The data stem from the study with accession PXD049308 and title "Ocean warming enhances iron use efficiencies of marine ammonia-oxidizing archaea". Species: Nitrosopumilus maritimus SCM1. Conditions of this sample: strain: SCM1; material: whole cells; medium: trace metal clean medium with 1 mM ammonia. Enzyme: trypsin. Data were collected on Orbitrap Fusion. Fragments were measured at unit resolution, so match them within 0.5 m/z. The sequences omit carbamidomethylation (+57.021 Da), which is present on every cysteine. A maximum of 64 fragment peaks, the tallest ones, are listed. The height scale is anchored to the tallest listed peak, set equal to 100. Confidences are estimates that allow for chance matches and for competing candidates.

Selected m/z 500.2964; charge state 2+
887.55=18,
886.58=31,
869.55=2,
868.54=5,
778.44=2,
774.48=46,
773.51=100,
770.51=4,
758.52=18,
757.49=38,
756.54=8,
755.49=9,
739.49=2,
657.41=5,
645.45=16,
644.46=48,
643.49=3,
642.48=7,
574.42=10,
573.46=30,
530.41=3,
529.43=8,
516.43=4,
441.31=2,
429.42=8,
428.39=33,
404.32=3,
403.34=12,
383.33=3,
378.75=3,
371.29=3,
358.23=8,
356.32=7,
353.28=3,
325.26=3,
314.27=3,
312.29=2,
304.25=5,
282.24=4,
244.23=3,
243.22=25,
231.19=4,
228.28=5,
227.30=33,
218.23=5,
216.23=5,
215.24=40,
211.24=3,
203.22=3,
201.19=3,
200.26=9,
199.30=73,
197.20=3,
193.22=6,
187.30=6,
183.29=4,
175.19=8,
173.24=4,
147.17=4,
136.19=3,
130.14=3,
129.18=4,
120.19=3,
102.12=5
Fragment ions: y1 175.19 | y2 304.25 | y3 403.34 | y4 516.43 | y5 573.46 | y6 644.46 | y7 773.51 | y8 886.58 | b2 227.30 | b3 356.32 | y7-H2O 755.49 | y8-H2O 868.54 | a2 199.30 | y3 M+1 404.32 | y5 M+1 574.42 | y6 M+1 645.45 | y7 M+1 774.48 | y8 M+1 887.55
Candidate sequences: {"LLEAGLVER": 0.99}
Modified residues: none | Calculated monoisotopic mass: 998.5760 Da | Bond coverage: 8 of 8 | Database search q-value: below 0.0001 | Observed mass: 998.578 Da | Residues whose order the peaks leave open: none